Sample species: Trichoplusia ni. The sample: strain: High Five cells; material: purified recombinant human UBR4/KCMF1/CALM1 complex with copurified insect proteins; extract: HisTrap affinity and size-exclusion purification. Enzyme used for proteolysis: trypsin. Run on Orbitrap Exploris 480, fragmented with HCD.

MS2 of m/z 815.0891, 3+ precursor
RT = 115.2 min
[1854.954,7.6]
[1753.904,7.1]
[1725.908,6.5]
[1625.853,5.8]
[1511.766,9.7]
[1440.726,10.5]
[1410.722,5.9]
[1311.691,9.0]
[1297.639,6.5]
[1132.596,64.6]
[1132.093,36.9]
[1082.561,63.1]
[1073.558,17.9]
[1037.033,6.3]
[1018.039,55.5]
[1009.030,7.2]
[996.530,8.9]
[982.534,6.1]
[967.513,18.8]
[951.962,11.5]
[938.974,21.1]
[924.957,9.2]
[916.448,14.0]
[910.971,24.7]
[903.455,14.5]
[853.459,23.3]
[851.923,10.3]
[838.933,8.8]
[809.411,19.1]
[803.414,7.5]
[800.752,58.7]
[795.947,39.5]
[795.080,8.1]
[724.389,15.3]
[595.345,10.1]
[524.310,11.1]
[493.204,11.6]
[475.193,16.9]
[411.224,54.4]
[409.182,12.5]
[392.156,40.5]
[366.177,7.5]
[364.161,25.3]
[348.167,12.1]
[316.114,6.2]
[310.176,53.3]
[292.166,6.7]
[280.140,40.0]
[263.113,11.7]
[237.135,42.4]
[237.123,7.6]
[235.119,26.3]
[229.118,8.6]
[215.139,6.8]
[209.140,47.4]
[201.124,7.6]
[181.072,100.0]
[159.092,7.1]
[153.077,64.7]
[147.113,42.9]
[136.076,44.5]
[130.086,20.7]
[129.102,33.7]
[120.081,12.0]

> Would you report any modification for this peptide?
Yes, the peptide has carbamylation on the N-terminus.

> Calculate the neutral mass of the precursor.
Computed: 2442.245 Da. Method: (m/z − 1.00728) × 3.

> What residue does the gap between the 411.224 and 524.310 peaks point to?
The gap comes to 113.086. The residue that fits is leucine or isoleucine (L/I), residue mass 113.084.

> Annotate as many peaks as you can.
- 147.113: y1
- 310.176: y2
- 411.224: y3
- 524.310: y4
- 595.345: y5
- 724.389: y6
- 795.947: y14(2+)
- 853.459: y15(2+)
- 910.971: y16(2+)
- 967.513: y17(2+)
- 1018.039: y18(2+)
- 1082.561: y19(2+)
- 1132.093: y20(2+)
- 181.072: b1
- 280.140: b2
- 409.182: b3
- 924.957: b16(2+)
- 129.102: y1-H2O
- 130.086: y1-NH3
- 292.166: y2-H2O
- 1009.030: y18-H2O(2+)
- 1073.558: y19-H2O(2+)
- 851.923: b15-NH3(2+)
- 916.448: b16-NH3(2+)
- 951.962: b17-NH3(2+)
- 153.077: a1
- 809.411: precursor-NH3(3+)
- 201.124: int(VE-CO)
- 215.139: int(TL)
- 229.118: int(VE)
- 316.114: int(DEA)
- 136.076: imm. Y
- 1132.596: y20(2+) M+1

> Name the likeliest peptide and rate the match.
{"(carb)-HVETLDDGQLRALLDEAITYK": "90%"}

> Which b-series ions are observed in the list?
b1, b2, b3 and b16.